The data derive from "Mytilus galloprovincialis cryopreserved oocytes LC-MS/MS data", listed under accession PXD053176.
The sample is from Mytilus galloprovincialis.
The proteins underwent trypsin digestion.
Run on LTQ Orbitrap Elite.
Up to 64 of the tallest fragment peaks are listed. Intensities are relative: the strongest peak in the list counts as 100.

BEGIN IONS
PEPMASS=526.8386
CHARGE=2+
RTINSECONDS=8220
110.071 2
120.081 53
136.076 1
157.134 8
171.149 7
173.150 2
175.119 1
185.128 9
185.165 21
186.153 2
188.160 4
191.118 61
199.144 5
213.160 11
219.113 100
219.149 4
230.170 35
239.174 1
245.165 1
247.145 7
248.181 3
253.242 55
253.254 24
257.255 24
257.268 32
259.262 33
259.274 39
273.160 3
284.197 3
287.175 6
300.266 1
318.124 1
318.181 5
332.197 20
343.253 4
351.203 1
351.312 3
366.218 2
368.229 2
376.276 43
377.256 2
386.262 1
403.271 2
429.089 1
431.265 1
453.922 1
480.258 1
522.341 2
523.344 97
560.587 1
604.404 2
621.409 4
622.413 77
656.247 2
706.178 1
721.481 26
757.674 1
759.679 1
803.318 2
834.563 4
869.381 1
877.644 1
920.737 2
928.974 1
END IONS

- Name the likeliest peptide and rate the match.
  FALVVFK[+229.1629] [fairly high]

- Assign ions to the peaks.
  219.113 b2+, 523.344 y2+, 622.413 y3+, 191.118 a2+, 120.081 imm. F, 376.276 y1+, 230.170 whole tag, 721.481 y4+, 185.165 int(LV-CO), 332.197 b3+, 213.160 int(LV), 185.128 int(AL), 157.134 int(AL-CO), 171.149 int(VV-CO), 247.145 int(VF), 199.144 int(VV), 834.563 y5+, 219.149 int(VF-CO), 284.197 int(ALV), 403.271 a4+, 604.404 y3-H2O+, 431.265 b4+

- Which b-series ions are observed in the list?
  b2, b3 and b4.

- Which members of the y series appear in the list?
  y1, y2, y3, y4 and y5.